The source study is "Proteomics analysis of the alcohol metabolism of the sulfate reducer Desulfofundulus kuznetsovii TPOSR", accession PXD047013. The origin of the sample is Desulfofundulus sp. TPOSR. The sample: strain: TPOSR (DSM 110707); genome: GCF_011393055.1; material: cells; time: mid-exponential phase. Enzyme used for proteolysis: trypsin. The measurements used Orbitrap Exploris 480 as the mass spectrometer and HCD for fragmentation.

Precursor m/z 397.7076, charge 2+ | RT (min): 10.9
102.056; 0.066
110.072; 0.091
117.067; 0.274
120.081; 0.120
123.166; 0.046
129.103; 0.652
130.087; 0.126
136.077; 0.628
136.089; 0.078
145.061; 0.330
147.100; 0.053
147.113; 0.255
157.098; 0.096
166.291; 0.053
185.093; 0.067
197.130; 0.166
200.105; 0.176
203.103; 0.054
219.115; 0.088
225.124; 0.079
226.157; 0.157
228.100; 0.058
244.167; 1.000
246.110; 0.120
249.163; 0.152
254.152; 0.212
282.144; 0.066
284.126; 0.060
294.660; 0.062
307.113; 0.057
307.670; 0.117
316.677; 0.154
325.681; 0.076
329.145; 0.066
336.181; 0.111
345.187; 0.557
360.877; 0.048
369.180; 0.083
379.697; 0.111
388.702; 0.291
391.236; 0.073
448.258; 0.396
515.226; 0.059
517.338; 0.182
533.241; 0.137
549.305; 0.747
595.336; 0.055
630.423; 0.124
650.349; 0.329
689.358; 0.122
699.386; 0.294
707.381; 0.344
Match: SGTTGFPK - very strong
Mods: none | Molecular formula: C35H55N9O12 | Calculated monoisotopic mass: 793.3970 Da | Explained intensity: 64% | Bonds covered: 7 of 7 | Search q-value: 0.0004
Annotated peaks:
- y_1, 147.113
- y_2, 244.167
- y_3, 391.236
- y_4, 448.258
- y_5, 549.305
- y_6, 650.349
- y_6^2, 325.681
- y_7, 707.381
- b_2, 145.061
- b_3, 246.110
- y_1-H2O, 129.103
- y_1-NH3, 130.087
- y_2-H2O, 226.157
- y_6-H2O^2, 316.677
- y_7-H2O^2, 345.187
- b_3-H2O, 228.100
- b_4-H2O, 329.145
- b_6-H2O, 533.241
- a_2, 117.067
- precursor-H2O^2, 388.702
- internal TT-H2O, 185.093
- internal TT, 203.103
- immonium F, 120.081